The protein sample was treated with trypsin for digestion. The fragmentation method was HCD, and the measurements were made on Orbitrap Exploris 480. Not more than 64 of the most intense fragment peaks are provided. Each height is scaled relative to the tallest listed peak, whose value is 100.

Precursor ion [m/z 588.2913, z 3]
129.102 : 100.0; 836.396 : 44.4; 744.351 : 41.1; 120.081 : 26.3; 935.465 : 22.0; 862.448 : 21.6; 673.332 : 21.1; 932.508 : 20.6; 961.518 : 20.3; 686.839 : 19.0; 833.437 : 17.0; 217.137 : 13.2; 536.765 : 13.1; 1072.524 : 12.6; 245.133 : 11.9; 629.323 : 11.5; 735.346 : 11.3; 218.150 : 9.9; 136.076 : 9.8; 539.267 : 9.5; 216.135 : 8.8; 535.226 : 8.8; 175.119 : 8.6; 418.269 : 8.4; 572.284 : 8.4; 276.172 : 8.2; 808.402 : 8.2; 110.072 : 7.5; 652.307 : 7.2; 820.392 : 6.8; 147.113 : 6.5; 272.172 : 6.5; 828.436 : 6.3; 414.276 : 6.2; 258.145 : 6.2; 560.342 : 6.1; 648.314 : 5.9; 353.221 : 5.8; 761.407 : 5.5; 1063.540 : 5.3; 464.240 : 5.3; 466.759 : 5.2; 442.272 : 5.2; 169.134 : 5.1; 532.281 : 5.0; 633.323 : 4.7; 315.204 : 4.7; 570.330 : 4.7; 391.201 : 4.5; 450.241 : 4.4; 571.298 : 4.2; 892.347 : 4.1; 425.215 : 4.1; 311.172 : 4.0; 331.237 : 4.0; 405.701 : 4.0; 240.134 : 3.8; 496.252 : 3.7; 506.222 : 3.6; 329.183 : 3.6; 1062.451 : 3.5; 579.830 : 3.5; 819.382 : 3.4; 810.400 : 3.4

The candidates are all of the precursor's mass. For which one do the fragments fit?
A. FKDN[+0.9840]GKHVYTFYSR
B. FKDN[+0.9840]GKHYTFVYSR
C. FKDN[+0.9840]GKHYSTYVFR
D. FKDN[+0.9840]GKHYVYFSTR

A, that is, FKDN[+0.9840]GKHVYTFYSR.

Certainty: confident
Marked peaks:
y1	175.119
y3	425.215
y4	572.284
y5	673.332
y6	836.396
y7	935.465
y8	1072.524
y8 2+	536.765
y10 2+	629.323
y11 2+	686.839
y12 2+	744.351
y13 2+	808.402
y13 3+	539.267
b2	276.172
b3	391.201
b4	506.222
b8 2+	464.240
y12-H2O 2+	735.346
b7-H2O 2+	405.701
immonium H	110.072
immonium F	120.081
immonium Y	136.076